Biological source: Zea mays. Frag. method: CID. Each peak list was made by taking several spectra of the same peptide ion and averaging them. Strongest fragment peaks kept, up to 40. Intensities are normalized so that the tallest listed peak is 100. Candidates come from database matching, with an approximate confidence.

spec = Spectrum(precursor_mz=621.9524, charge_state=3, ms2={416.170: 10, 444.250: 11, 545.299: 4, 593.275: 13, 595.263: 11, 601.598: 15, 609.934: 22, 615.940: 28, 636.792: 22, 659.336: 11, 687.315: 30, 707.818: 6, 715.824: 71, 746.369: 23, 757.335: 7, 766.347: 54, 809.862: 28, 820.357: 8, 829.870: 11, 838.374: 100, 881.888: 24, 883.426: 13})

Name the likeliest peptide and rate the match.
TSGSTGTSSSQHSNTPATR [0.99]

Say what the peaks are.
444.250 -> y4, 545.299 -> y5, 659.336 -> y6, 746.369 -> y7, 883.426 -> y8, 593.275 -> y11²⁺, 636.792 -> y12²⁺, 687.315 -> y13²⁺, 715.824 -> y14²⁺, 766.347 -> y15²⁺, 809.862 -> y16²⁺, 838.374 -> y17²⁺, 881.888 -> y18²⁺, 416.170 -> b5-H2O, 615.940 -> parent-H2O³⁺

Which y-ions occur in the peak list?
y4, y5, y6, y7, y8, y11, y12, y13, y14, y15, y16, y17 and y18.